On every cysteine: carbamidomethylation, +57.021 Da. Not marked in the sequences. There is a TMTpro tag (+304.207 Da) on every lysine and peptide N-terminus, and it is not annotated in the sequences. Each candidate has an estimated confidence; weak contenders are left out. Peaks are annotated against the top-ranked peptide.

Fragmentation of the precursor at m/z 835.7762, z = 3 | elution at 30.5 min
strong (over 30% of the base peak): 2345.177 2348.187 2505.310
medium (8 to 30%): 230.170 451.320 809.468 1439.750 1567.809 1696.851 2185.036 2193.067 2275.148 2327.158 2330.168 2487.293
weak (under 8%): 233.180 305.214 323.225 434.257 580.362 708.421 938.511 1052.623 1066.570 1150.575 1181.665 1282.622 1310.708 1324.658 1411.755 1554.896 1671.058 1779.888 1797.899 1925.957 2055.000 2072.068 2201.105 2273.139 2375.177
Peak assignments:
2505.310 → precursor
1696.851 → b9
809.468 → y4
451.320 → y1
1439.750 → b7
1567.809 → b8
580.362 → y2
1310.708 → b6
1797.899 → b10
2055.000 → b12
305.214 → intact tag
1181.665 → b5
938.511 → y5
2072.068 → y12
708.421 → y3
434.257 → b1
1066.570 → y6
1925.957 → b11
1052.623 → b4
1411.755 → a7
1324.658 → y8
1779.888 → b10-H2O
ID: EGKEEEEQETQEK [99%]
PTMs: only the fixed ones
Chemical formula: C87[13C]21H176N20[15N]6O40
Precursor error: +0.2 ppm
Explained intensity: 48%
Protein match: Neurofilament medium polypeptide (Nefm, P12839)
Position in protein: 737-749
Observed mass: 2504.307 Da
Cleavage: one end was not made by the enzyme
Residues the ladder does not order: G2-E4

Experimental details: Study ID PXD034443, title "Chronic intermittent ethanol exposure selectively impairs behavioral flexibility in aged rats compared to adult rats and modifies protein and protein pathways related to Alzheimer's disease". The sample derives from Rattus norvegicus. Sample details: material: hippocampus; time: aged (70 weeks old at start); tmt mix: ethanol gavage and water gavage rats; fraction: 10. Proteins were digested with trypsin. MS/MS acquired on Q Exactive HF.